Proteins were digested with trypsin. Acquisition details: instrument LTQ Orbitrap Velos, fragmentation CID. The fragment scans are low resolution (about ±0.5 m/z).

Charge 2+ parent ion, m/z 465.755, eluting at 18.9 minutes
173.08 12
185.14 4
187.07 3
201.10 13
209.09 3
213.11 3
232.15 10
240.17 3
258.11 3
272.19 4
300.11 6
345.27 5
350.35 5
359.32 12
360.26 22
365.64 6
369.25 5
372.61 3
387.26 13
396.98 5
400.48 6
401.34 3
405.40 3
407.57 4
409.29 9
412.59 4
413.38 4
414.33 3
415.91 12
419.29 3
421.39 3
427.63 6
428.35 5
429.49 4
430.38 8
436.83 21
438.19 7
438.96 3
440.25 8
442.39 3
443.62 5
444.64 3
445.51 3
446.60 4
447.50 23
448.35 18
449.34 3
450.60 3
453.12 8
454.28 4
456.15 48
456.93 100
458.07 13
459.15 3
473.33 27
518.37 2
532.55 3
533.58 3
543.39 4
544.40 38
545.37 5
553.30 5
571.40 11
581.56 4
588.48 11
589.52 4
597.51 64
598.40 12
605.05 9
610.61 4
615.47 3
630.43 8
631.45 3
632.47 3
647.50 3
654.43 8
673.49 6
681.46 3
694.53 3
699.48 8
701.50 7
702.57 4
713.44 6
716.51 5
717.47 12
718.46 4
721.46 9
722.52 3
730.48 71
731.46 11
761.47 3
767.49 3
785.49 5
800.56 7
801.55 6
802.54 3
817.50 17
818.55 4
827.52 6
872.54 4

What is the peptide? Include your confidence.
LSGEALQGR [high, 99%]

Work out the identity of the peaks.
y2	232.15
y3	360.26
y4	473.33
y5	544.40
y6	673.49
y7	730.48
y8	817.50
y8++	409.29
b2	201.10
b3	258.11
b4	387.26
b6	571.40
b7	699.48
y7-NH3	713.44
b3-H2O	240.17
b4-H2O	369.25
b5-H2O	440.25
b7-H2O	681.46
a2	173.08
precursor-H2O++	456.93
y5 M+1	545.37
y7 M+1	731.46
y8 M+1	818.55

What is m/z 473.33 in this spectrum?
The ion y4 accounts for m/z 473.33: the last 4 residues (LQGR), charge 1+.